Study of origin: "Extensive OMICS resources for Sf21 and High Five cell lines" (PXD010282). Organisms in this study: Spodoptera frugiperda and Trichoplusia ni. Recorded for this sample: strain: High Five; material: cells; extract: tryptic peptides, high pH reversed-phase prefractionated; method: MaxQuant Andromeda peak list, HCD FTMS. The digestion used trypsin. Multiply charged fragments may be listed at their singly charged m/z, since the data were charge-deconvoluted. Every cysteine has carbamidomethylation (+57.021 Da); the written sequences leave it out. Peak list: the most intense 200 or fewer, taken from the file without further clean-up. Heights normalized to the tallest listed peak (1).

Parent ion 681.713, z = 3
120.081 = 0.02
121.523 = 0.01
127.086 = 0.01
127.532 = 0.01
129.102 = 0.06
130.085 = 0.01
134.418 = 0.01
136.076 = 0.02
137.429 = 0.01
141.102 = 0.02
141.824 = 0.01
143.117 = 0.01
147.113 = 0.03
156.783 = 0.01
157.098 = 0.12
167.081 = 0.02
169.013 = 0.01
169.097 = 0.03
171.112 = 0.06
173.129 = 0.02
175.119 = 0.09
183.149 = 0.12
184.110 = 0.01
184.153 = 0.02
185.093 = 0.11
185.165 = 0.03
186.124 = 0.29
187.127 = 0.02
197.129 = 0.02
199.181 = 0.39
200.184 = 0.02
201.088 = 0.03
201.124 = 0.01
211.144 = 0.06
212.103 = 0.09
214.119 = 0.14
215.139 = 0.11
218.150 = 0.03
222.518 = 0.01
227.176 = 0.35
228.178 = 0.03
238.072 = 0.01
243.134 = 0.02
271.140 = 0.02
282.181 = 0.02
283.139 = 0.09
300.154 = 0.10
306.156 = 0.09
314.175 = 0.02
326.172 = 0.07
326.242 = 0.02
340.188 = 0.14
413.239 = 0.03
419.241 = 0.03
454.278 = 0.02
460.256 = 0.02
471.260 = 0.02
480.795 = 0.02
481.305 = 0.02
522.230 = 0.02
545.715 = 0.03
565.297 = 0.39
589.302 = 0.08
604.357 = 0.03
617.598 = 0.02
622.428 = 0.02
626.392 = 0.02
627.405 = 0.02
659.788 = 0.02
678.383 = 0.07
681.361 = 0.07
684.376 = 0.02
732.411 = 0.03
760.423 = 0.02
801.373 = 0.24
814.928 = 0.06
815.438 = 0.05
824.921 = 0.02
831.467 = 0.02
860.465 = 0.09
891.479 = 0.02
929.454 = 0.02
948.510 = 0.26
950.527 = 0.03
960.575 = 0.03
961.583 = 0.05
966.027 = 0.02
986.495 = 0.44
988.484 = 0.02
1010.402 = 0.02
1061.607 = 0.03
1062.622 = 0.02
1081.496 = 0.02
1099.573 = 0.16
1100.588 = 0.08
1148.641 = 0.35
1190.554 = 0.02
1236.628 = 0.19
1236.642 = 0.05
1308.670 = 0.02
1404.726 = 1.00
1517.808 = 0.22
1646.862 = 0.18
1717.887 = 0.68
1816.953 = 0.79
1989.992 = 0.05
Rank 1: LLVAELPAHIGKPDEAVDR
Confidence: almost certain, 99%
Explained intensity: 66%
Backbone bonds with an ion: 12 of 18
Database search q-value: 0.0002
Protein's organism: Trichoplusia ni
Order taken from the database: P7-A8, G11-K12, P13-D14, A16-D18
Fragment ions:
PA-CO internal: 141.102
VA-CO internal: 143.117
PA internal: 169.097
VA internal: 171.112
y1: 175.119
LP-CO internal: 183.149
LP-CO internal iso1: 184.153
GK internal: 186.124
GK internal iso1: 187.127
a2: 199.181
a2 iso1: 200.184
AE internal: 201.088
LP internal: 211.144
EL-CO internal: 215.139
b2: 227.176
b2 iso1: 228.178
EL internal: 243.134
LPA internal: 282.181
VAE internal: 300.154
PAH internal: 306.156
b3: 326.242
ELP internal: 340.188
LVAE internal: 413.239
LPAH internal: 419.241
y4: 460.256
y5: 589.302
PAHIGK internal: 604.357
y7: 801.373
y15-H2O^2: 814.928
y9: 986.495
y10: 1099.573
y11: 1236.628
y13: 1404.726
y14: 1517.808
y15: 1646.862
y16: 1717.887
y17: 1816.953